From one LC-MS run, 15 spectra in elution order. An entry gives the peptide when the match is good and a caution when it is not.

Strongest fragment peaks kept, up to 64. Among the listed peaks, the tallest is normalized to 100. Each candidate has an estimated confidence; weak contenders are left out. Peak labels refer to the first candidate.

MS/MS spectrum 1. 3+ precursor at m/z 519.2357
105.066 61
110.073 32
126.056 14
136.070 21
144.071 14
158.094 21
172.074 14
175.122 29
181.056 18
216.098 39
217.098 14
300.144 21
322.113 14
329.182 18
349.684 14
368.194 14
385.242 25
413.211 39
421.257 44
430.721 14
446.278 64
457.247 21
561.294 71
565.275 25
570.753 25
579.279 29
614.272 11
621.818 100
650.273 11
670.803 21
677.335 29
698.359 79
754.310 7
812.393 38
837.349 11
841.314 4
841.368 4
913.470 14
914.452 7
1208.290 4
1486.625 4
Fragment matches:
110.073 → H immonium
158.094 → y1-NH3
175.122 → y1
216.098 → b2
329.182 → b3
349.684 → y6²⁺
446.278 → y4
561.294 → y5
565.275 → y10-H3PO4²⁺
614.272 → y10²⁺
621.818 → y11-H3PO4²⁺
670.803 → y11²⁺
698.359 → y6
812.393 → y7
841.314 → b7-NH3
Best candidate: SQLS[Phospho]FTNHDSLAR 85%; else SQLSFT[Phospho]NHDSLAR 15%

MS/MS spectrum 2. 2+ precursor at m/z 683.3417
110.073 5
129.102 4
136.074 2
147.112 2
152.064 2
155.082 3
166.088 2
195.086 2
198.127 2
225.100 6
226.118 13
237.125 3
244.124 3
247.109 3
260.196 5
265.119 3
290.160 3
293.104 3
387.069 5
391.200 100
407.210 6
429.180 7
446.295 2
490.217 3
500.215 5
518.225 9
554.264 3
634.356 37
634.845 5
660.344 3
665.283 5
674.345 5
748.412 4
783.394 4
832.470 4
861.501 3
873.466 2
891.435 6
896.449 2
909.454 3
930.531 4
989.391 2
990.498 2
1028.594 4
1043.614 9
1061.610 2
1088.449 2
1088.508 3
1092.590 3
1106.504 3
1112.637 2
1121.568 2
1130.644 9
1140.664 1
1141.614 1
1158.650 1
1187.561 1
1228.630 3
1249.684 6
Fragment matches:
110.073 → H immonium
129.102 → y1-H2O
147.112 → y1
225.100 → b2
260.196 → y2
407.210 → b4-H3PO4
446.295 → y4
634.356 → parent-H3PO4²⁺
674.345 → parent-H2O²⁺
748.412 → y7
861.501 → y8
909.454 → b9-H3PO4
930.531 → y9-H3PO4
989.391 → b9-H2O
1043.614 → y10-H3PO4
1106.504 → b10
1130.644 → y11-H3PO4
1228.630 → y11
Best candidate: HSLS[Phospho]INSTSVLK 95%

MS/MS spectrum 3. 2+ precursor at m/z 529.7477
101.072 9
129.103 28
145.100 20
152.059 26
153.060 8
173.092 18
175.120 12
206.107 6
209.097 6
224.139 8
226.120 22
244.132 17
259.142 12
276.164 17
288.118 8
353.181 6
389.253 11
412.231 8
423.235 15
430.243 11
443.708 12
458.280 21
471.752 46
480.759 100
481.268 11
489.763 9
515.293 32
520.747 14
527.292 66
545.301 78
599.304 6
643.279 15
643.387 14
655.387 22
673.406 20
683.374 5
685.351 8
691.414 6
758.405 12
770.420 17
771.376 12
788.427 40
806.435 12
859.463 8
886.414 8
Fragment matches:
173.092 → b2
175.120 → y1
259.142 → y2-NH3
276.164 → y2
288.118 → b3
389.253 → y3
430.243 → y8-H3PO4²⁺
443.708 → y7²⁺
458.280 → y4-H3PO4
480.759 → parent-H3PO4²⁺
520.747 → parent-H2O²⁺
545.301 → y5-H3PO4
643.279 → y5
673.406 → y6-H3PO4
685.351 → b7-H3PO4
771.376 → y6
788.427 → y7-H3PO4
859.463 → y8-H3PO4
886.414 → y7
Best candidate: TADKSS[Phospho]LTR 80%; else TADKS[Phospho]SLTR 20%

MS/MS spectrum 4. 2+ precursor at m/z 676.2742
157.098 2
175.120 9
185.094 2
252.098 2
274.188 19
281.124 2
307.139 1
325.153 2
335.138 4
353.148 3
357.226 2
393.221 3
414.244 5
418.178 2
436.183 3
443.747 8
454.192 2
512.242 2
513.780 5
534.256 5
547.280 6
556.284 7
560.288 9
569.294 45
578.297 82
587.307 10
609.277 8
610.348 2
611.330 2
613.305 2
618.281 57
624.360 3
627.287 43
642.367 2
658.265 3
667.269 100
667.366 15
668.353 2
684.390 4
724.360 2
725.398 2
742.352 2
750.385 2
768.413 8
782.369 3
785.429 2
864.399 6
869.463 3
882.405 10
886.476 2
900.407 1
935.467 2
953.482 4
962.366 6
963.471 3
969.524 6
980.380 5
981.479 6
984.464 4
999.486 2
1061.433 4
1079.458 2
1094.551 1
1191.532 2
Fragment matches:
175.120 → y1
274.188 → y2
357.226 → y3-H3PO4
393.221 → y8-H3PO4²⁺
414.244 → y4-H3PO4
443.747 → y9-H3PO4²⁺
534.256 → y10-H3PO4²⁺
627.287 → parent-H3PO4²⁺
667.269 → parent-H2O²⁺
684.390 → y7-H3PO4
742.352 → b8-H3PO4
782.369 → y7
785.429 → y8-H3PO4
886.476 → y9-H3PO4
980.380 → b10-H3PO4
984.464 → y9
1079.458 → b11-H3PO4
Best candidate: EGT[Phospho]TTGGRGT[Phospho]VR 99%

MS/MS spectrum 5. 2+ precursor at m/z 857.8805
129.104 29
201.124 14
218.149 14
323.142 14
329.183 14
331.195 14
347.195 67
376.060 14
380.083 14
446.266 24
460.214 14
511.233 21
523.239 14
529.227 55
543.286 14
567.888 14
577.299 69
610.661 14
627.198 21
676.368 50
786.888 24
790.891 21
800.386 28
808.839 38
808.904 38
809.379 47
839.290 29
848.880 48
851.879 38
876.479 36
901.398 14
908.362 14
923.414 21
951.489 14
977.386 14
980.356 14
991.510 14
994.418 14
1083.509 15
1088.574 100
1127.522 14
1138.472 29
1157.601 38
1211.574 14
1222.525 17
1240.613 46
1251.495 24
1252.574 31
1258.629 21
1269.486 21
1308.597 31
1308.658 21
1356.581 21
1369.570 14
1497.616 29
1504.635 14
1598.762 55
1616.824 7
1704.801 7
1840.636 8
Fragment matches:
201.124 → y2-NH3
218.149 → y2
329.183 → y3-H2O
347.195 → y3
380.083 → int(S[Phospho]PD)
446.266 → y4
529.227 → b5-H3PO4
577.299 → y5
627.198 → b5
676.368 → y6
800.386 → y14²⁺
808.904 → parent-H3PO4²⁺
839.290 → b7
848.880 → parent-H2O²⁺
876.479 → y8
991.510 → y9
1088.574 → y10
1138.472 → b10
1157.601 → y11-H3PO4
1251.495 → b11-H2O
1258.629 → y12-H3PO4
1269.486 → b11
1497.616 → b13
Best candidate: DDKTS[Phospho]PDSIVMVEAK 80%; else DDKT[Phospho]SPDSIVMVEAK 20%

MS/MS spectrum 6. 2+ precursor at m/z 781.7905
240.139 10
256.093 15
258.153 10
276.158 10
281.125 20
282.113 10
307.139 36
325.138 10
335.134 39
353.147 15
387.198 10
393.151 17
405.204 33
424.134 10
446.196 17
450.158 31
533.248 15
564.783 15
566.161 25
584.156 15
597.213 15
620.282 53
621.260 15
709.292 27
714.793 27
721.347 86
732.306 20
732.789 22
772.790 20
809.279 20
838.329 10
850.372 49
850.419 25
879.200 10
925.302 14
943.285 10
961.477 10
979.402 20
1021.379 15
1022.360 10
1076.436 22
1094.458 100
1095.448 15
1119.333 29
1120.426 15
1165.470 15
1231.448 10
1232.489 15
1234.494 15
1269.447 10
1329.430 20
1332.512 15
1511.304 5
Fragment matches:
276.158 → y2
405.204 → y3
533.248 → y4
566.161 → b5-H2O
584.156 → b5
620.282 → y5
721.347 → y6
732.789 → parent-H3PO4²⁺
772.790 → parent-H2O²⁺
850.372 → y7
943.285 → b8
979.402 → y8
1076.436 → y9-H2O
1094.458 → y9
1165.470 → y10
1234.494 → y11-H3PO4
Best candidate: ETS[Phospho]ADEETSQEEK 80%; else ET[Phospho]SADEETSQEEK 20%

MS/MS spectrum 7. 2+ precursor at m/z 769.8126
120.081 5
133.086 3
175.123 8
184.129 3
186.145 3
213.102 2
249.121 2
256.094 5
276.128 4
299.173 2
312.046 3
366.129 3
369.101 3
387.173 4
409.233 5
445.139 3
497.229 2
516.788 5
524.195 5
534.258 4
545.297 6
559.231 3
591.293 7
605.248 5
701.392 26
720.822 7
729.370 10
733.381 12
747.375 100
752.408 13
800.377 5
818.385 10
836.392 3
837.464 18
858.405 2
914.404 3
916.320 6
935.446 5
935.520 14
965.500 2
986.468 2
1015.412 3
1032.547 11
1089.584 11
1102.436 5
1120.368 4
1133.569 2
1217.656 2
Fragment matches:
120.081 → F immonium
256.094 → b3-H2O
534.258 → y4
591.293 → y5
605.248 → b6-H3PO4
720.822 → parent-H3PO4²⁺
818.385 → y8-H2O
836.392 → y8
935.446 → y9
1102.436 → y10
1120.368 → b11
Best candidate: ASDYS[Phospho]VSSAGDPFR 65%; else ASDYSVSS[Phospho]AGDPFR 10%; else ASDYSVS[Phospho]SAGDPFR 10%

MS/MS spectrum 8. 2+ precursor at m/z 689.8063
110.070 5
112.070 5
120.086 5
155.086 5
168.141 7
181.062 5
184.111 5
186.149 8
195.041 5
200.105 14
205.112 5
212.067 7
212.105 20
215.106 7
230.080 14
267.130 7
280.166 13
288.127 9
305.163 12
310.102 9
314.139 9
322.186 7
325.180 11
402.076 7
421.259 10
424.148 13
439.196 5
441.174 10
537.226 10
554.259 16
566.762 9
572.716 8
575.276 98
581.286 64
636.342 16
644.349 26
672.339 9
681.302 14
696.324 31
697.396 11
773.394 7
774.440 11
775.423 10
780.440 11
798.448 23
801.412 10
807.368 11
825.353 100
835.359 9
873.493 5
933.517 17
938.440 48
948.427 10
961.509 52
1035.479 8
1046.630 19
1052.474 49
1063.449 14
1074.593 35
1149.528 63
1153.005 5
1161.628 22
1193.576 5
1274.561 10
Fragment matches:
212.067 → b2-H2O
212.105 → int(NP)
230.080 → b2
305.163 → y2-NH3
310.102 → b3-NH3
322.186 → y2
421.259 → y3
424.148 → b4-NH3
441.174 → b4
537.226 → b5-NH3
554.259 → b5
566.762 → y9-NH3²⁺
575.276 → y9²⁺
581.286 → y4
681.302 → parent-NH3²⁺
696.324 → y5
825.353 → y6
938.440 → y7
1052.474 → y8
1149.528 → y9
Best candidate: DNPNIEDC[Carbamidomethyl]VFR 99%

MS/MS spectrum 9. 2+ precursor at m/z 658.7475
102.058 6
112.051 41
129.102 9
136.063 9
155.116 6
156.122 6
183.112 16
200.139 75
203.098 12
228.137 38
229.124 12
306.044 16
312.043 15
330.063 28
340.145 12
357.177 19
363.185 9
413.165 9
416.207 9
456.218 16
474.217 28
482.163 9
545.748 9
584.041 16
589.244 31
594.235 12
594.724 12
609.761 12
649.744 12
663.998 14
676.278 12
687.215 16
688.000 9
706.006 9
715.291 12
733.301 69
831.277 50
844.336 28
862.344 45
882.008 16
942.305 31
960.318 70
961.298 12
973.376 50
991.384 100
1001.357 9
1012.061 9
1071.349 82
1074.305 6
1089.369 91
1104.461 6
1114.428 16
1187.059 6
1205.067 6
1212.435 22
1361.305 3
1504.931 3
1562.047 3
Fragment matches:
129.102 → y1-H2O
200.139 → a2
228.137 → b2
340.145 → b3-NH3
357.177 → b3
474.217 → y4-H3PO4
589.244 → y5-H3PO4
609.761 → parent-H3PO4²⁺
649.744 → parent-H2O²⁺
676.278 → y6-H3PO4
687.215 → y5
733.301 → y7-H3PO4
831.277 → y7
862.344 → y8-H3PO4
942.305 → y8-H2O
960.318 → y8
991.384 → y9-H3PO4
1071.349 → y9-H2O
1089.369 → y9
1104.461 → y10-H3PO4
Best candidate: NLEEGSDES[Phospho]EK 85%; else NLEEGS[Phospho]DESEK 10%

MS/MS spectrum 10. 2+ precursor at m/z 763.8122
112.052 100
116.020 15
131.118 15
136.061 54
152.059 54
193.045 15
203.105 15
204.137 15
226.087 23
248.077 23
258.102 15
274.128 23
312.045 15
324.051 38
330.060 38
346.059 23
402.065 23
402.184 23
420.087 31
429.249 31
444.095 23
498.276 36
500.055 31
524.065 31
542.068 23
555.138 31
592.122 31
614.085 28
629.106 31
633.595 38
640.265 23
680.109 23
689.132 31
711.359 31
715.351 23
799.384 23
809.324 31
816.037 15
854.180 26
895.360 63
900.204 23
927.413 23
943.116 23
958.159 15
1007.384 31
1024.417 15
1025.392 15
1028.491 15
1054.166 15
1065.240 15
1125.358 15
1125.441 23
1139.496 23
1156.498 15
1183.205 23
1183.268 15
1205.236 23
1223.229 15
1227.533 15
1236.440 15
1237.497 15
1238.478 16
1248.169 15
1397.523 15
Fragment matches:
204.137 → y2
274.128 → b2
402.184 → b3
429.249 → y4
498.276 → y5-H3PO4
895.360 → y8
1007.384 → y9-NH3
1024.417 → y9
1125.441 → y10
Best candidate: LC[Carbamidomethyl]QTESPDS[Phospho]PQGK 80%; else LC[Carbamidomethyl]QTES[Phospho]PDSPQGK 10%

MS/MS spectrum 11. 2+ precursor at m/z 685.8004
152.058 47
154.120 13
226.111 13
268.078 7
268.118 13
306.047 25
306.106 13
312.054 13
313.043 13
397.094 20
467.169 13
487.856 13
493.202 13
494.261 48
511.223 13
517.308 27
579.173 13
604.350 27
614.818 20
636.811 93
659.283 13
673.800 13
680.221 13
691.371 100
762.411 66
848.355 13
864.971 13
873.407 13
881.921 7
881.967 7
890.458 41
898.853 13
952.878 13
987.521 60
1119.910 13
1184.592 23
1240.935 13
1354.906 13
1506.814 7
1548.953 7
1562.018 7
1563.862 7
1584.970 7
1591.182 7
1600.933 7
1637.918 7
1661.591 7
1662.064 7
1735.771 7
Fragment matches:
494.261 → y9²⁺
511.223 → b5-H3PO4
517.308 → y4
604.350 → y5
636.811 → parent-H3PO4²⁺
680.221 → b6
691.371 → y6
762.411 → y7
890.458 → y8
987.521 → y9
Best candidate: T[Phospho]SDPQASSQTLR 65%; else TS[Phospho]DPQASSQTLR 35%

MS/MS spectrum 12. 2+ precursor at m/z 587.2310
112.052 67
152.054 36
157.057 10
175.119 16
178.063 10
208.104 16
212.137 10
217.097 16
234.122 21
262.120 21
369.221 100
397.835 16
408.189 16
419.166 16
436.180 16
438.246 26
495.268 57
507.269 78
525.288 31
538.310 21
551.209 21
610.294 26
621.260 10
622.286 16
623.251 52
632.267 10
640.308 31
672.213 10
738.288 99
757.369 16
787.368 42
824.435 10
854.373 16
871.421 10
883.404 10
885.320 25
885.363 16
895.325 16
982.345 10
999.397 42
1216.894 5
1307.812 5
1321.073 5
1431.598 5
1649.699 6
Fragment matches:
175.119 → y1
234.122 → int(NF-CO)
262.120 → int(NF)
369.221 → y3
408.189 → a4
436.180 → b4
438.246 → y4-H3PO4
525.288 → y5-H3PO4
551.209 → b5
623.251 → y5
640.308 → y6-H3PO4
738.288 → y6
787.368 → y7-H3PO4
885.363 → y7
999.397 → y8
Best candidate: SSNFDSS[Phospho]PPR 98%

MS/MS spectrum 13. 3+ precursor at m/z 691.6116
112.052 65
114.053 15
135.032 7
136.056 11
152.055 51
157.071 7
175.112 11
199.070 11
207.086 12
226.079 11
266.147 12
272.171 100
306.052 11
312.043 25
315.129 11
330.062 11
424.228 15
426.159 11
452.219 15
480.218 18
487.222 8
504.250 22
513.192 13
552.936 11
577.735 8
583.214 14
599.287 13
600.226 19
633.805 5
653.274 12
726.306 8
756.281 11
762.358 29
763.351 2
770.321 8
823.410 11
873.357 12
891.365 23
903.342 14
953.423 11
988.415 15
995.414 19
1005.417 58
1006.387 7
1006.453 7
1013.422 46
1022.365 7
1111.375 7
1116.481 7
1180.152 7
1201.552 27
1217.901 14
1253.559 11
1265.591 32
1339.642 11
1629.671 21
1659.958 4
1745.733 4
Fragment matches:
114.053 → b1
315.129 → b3
426.159 → b4-H2O
487.222 → y4-NH3
504.250 → y4
513.192 → b5-H3PO4
600.226 → b6-H3PO4
873.357 → y7-H2O
891.365 → y7
988.415 → y8-NH3
1005.417 → y8
1201.552 → y10
1629.671 → y14
Best candidate: [Acetyl]-ANSES[Phospho]SSSPVNEEENSQR 45%; else [Acetyl]-ANSESSSS[Phospho]PVNEEENSQR 30%; else [Acetyl]-ANSESS[Phospho]SSPVNEEENSQR 10%

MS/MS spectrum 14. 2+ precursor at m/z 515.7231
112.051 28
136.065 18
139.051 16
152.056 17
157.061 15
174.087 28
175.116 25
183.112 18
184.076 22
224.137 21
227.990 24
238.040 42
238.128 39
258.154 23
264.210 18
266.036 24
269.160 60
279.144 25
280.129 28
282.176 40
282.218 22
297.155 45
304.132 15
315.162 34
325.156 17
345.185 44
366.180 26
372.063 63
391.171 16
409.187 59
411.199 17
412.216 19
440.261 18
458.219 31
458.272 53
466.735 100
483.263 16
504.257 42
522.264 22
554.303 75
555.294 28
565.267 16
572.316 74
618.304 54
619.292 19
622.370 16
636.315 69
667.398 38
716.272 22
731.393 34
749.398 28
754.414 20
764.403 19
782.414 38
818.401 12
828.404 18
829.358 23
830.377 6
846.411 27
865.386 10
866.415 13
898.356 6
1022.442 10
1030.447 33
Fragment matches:
175.116 → y1
297.155 → b3-H3PO4
391.171 → y3-H2O
409.187 → y3
411.199 → b4-H3PO4
458.272 → y4-CH4SO
466.735 → parent-H3PO4²⁺
504.257 → y4-H2O
522.264 → y4
572.316 → y5-CH4SO
618.304 → y5-H2O
619.292 → y5-NH3
636.315 → y5
731.393 → y6-H2O
749.398 → y6
Best candidate: NS[Phospho]LNISM[Oxidation]R 99%

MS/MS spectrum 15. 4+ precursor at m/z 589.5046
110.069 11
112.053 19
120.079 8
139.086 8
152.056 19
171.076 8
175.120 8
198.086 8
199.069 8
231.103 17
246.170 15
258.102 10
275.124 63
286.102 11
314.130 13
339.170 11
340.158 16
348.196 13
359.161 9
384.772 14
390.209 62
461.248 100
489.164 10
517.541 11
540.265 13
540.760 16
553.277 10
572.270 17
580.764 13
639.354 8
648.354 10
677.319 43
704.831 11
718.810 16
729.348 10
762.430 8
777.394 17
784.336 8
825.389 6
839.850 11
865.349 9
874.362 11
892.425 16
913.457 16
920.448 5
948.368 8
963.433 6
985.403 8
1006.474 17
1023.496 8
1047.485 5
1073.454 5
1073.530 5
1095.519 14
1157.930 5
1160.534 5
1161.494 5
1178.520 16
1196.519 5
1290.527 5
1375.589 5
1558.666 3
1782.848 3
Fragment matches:
110.069 → H immonium
120.079 → F immonium
175.120 → y1
275.124 → b2
339.170 → y7²⁺
390.209 → y4
461.248 → y5
517.541 → b13³⁺
540.265 → b9-H3PO4²⁺
572.270 → y6-H2O
677.319 → y7
839.850 → b14²⁺
874.362 → b15-H2O²⁺
913.457 → b7
1073.454 → y11-H2O
1161.494 → y12-NH3
1178.520 → y12
Best candidate: HHTFSFRPS[Phospho]SGNDQSEAGSAR 45%; else HHT[Phospho]FSFRPSSGNDQSEAGSAR 20%; else HHTFS[Phospho]FRPSSGNDQSEAGSAR 15%; else HHTFSFRPSS[Phospho]GNDQSEAGSAR 5%

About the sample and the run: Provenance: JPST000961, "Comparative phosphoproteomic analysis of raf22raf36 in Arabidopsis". This one is from Arabidopsis thaliana. Cleaved with trypsin. Instrument = TripleTOF 5600.